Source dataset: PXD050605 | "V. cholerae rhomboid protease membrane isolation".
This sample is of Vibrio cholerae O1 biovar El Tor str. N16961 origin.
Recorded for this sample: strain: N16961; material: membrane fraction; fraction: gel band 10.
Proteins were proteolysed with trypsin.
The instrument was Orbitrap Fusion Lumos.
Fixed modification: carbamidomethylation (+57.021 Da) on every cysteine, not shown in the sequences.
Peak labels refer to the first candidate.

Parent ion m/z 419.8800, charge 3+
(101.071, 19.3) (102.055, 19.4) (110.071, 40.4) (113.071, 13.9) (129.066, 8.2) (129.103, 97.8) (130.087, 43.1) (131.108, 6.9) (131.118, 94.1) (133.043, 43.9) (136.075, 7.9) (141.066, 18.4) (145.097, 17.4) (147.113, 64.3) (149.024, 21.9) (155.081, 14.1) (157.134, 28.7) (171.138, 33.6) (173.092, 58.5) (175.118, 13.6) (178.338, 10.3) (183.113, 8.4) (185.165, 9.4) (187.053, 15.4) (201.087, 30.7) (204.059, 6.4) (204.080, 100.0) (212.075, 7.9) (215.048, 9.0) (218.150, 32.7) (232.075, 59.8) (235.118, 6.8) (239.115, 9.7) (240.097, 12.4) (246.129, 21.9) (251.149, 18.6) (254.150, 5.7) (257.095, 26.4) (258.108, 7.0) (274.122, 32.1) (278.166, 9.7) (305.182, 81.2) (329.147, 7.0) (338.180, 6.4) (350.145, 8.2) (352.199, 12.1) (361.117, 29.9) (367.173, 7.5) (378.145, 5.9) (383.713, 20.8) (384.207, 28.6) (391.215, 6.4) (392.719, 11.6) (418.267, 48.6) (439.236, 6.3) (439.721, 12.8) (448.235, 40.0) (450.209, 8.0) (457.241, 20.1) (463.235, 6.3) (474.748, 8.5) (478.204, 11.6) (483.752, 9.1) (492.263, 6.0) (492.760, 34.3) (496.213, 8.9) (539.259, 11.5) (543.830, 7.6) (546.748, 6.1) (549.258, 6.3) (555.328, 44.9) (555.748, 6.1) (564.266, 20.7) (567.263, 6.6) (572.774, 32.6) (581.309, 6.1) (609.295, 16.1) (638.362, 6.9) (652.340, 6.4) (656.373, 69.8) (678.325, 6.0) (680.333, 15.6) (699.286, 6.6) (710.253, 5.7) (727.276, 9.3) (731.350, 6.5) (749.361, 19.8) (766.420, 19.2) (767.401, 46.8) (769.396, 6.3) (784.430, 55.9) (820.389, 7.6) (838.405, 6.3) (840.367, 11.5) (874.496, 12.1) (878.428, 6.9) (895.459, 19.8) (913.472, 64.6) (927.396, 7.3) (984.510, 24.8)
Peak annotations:
m/z 101.071: Q immonium
m/z 102.055: E immonium
m/z 110.071: H immonium
m/z 129.103: y1-H2O
m/z 130.087: y1-NH3
m/z 133.043: C(cam) immonium
m/z 147.113: y1
m/z 173.092: int. AE-CO
m/z 201.087: int. AE
m/z 204.080: int. CA-CO
m/z 218.150: y2
m/z 232.075: int. CA
m/z 239.115: int. TH
m/z 240.097: int. EQ-H2O
m/z 246.129: a2
m/z 251.149: int. HL
m/z 258.108: int. EQ
m/z 274.122: b2
m/z 278.166: y5²⁺
m/z 305.182: y3
m/z 329.147: int. AEQ
m/z 338.180: int. HLS
m/z 352.199: int. THL
m/z 361.117: int. CAE
m/z 367.173: int. QTH
m/z 383.713: y7-H2O²⁺
m/z 384.207: y7-NH3²⁺
m/z 392.719: y7²⁺
m/z 418.267: y4
m/z 448.235: y8-H2O²⁺
m/z 457.241: y8²⁺
m/z 483.752: y9-H2O²⁺
m/z 492.760: y9²⁺
m/z 496.213: int. EQTH
m/z 555.328: y5
m/z 564.266: y10-NH3²⁺
m/z 572.774: y10²⁺
m/z 638.362: y6-H2O
m/z 656.373: y6
m/z 766.420: y7-H2O
m/z 767.401: y7-NH3
m/z 784.430: y7
m/z 840.367: b7
m/z 895.459: y8-H2O
m/z 913.472: y8
m/z 984.510: y9
Hits:
1. LCAEQTHLSAK (99%)
Precursor error: -0.1 ppm | Share of listed intensity explained: 70% | Bonds covered: 10 of 10 | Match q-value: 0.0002 | Measured neutral mass: 1256.618 Da | Order taken from the database: none